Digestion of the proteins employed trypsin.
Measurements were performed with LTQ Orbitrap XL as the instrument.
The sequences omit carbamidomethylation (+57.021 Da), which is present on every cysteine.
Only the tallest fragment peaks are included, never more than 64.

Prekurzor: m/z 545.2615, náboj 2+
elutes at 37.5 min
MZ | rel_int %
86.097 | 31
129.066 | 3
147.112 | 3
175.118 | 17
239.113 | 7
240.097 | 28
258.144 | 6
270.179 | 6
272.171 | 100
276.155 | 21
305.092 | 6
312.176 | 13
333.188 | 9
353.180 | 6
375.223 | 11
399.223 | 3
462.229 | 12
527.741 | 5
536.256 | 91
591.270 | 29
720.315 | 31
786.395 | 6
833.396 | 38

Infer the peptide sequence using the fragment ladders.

The precursor at m/z 545.2615, charge 2+, has a neutral mass of 1088.508 Da.

The y-ion series, read from the C-terminus, with a start of 19.018 (water plus a proton):
y1 175.118: +156.100 = R
y3 333.188: +158.070 = possibly A + S, or G + T (order not shown)
y4 462.229: +129.041 = E
y5 591.270: +129.041 = E
y6 720.315: +129.045 = E
y7 833.396: +113.081 = L/I
The last y ion falls 256.12 short of MH+, which corresponds to perhaps Q + Q

That gives <256.12>LEEE<158.070>R; these steps do not settle the rest. Each L may be isoleucine.

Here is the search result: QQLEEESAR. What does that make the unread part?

256.12: QQ, 256.117 by calculation
158.070: SA, 158.069 by calculation
The peptide's calculated mass is 1088.510 Da.

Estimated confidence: 0.99
Peak identities: 536.256 prec-H2O++, 833.396 y7+, 86.097 immonium L/I, 720.315 y6+, 591.270 y5+, 240.097 b2-NH3+, 175.118 y1+, 462.229 y4+, 333.188 y3+, 239.113 b2-H2O+, 353.180 b3-NH3+